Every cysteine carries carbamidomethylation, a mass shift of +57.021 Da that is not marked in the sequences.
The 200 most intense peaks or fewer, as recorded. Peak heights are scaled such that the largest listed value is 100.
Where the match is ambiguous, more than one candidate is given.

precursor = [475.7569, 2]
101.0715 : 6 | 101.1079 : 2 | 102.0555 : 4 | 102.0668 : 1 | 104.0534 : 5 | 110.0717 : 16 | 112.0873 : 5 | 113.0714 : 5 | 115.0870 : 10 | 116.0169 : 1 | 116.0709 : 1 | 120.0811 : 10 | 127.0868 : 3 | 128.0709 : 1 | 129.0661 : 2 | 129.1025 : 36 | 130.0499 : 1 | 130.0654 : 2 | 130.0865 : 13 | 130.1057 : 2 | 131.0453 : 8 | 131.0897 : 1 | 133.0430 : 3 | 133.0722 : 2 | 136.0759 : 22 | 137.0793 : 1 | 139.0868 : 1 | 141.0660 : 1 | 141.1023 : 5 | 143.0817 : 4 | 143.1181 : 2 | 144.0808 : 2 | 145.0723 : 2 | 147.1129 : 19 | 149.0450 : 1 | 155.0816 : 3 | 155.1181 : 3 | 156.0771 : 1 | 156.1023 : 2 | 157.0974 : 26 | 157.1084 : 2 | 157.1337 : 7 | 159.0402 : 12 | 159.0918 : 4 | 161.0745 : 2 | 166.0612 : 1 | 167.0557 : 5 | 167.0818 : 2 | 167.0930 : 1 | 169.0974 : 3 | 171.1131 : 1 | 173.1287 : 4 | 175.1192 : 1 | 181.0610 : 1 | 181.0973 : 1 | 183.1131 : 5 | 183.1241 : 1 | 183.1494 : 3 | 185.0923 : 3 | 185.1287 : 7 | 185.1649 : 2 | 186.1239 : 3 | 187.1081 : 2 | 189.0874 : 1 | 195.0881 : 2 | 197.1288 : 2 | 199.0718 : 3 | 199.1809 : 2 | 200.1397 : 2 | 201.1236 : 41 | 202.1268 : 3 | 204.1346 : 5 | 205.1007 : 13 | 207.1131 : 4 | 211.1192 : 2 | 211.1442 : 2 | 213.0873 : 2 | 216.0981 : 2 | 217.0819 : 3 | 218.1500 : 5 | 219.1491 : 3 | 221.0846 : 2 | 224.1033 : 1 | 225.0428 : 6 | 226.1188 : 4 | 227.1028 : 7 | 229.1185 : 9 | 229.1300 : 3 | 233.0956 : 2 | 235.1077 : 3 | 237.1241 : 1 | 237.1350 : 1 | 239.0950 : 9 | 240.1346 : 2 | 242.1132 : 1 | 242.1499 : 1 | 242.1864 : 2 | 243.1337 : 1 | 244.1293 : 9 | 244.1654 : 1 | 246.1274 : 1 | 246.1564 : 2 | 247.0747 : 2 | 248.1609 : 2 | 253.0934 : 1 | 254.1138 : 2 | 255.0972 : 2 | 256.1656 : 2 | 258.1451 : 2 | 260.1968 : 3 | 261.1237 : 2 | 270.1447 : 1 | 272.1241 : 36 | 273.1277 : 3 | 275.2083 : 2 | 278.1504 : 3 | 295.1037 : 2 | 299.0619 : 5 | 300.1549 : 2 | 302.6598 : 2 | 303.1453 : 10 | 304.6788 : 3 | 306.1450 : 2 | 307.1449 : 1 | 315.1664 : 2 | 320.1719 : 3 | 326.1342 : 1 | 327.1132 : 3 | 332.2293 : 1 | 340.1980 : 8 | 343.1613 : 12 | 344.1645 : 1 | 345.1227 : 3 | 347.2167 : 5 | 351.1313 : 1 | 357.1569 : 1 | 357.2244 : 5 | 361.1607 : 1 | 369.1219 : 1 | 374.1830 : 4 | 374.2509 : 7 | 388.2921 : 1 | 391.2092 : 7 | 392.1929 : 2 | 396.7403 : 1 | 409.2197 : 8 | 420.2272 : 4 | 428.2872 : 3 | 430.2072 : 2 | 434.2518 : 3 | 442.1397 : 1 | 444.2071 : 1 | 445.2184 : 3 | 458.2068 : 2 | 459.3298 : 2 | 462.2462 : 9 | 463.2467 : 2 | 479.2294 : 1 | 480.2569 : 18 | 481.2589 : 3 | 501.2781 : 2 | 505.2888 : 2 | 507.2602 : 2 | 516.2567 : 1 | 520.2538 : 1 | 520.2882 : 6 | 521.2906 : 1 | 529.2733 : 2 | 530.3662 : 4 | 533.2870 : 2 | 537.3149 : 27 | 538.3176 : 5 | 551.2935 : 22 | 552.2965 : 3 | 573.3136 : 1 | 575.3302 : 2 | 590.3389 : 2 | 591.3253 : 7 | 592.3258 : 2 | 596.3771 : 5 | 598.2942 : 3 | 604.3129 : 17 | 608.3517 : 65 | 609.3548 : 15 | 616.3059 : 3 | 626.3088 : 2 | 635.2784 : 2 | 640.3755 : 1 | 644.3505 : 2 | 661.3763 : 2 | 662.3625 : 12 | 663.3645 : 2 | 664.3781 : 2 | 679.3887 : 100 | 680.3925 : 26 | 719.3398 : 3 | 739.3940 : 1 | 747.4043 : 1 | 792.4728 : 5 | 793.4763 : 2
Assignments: [(147.1129, "y1"), (218.1500, "y2"), (374.2509, "y3"), (537.3149, "y4"), (608.3517, "y5"), (304.6788, "y5^2"), (679.3887, "y6"), (340.1980, "y6^2"), (792.4728, "y7"), (396.7403, "y7^2"), (159.0402, "b1"), (272.1241, "b2"), (343.1613, "b3"), (129.1025, "y1-18"), (130.0865, "y1-17"), (200.1397, "y2-18"), (201.1236, "y2-17"), (357.2244, "y3-17"), (520.2882, "y4-17"), (591.3253, "y5-17"), (662.3625, "y6-17"), (254.1138, "b2-18"), (131.0453, "a1"), (244.1293, "a2"), (315.1664, "a3"), (115.0870, "internal-AA-28"), (143.0817, "internal-AA"), (157.1337, "internal-IA-28"), (185.1287, "internal-IA"), (207.1131, "internal-AY-28"), (235.1077, "internal-AY"), (256.1656, "internal-IAA"), (306.1450, "internal-AAY"), (320.1719, "internal-YR"), (391.2092, "internal-AYR"), (462.2462, "internal-AAYR"), (101.1079, "imm(K)"), (112.0873, "imm(R-17)"), (136.0759, "imm(Y)"), (131.0897, "y1-17+i"), (137.0793, "imm(Y)+i"), (202.1268, "y2-17+i"), (273.1277, "b2+i"), (344.1645, "b3+i"), (463.2467, "internal-AAYR+i"), (521.2906, "y4-17+i"), (538.3176, "y4+i"), (592.3258, "y5-17+i"), (609.3548, "y5+i"), (663.3645, "y6-17+i"), (680.3925, "y6+i"), (793.4763, "y7+i")]
Best candidate: (+43.01)-DIAAYRAK (90%)
PTMs: carbamylation on the N-terminus | Molecular formula: C41H67N13O13 | Error: +1.2 ppm | Backbone bonds with an ion: 7 of 7 | Neutral mass: 949.499 Da | Residues whose order the peaks leave open: none

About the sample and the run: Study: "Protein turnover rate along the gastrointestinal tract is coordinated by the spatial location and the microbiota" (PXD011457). The sample under study is from Mus musculus. Experimental condition: fraction: SAX fraction pH 11. The peptides come from proteins digested with trypsin. The fragments were produced by HCD.